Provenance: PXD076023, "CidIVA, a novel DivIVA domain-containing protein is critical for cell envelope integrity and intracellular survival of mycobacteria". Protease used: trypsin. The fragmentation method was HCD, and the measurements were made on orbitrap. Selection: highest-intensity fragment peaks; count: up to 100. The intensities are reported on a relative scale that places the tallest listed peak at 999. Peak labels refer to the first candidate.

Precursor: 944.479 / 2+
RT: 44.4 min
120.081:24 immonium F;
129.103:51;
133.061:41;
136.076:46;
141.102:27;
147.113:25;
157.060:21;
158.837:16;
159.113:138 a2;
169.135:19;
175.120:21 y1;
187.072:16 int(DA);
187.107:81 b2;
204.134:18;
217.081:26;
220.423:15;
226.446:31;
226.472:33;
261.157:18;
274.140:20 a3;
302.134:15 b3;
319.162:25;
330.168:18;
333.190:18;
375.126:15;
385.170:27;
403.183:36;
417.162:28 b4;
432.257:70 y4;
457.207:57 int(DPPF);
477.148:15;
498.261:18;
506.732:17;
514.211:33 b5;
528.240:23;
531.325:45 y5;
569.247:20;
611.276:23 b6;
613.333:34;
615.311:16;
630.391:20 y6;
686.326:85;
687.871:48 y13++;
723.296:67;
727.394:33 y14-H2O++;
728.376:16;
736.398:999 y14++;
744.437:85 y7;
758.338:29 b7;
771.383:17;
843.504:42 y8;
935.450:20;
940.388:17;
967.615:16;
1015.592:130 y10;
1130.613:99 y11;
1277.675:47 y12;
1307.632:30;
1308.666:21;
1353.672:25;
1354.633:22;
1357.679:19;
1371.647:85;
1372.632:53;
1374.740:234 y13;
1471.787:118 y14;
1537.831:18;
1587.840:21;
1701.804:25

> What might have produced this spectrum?
* SVDDPPFDATVNVVGTVR: 0.99

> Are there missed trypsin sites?
No missed sites.

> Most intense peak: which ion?
Peak m/z 736.398 -> y14++: the last 14 residues (PPFDATVNVVGTVR), charge 2+.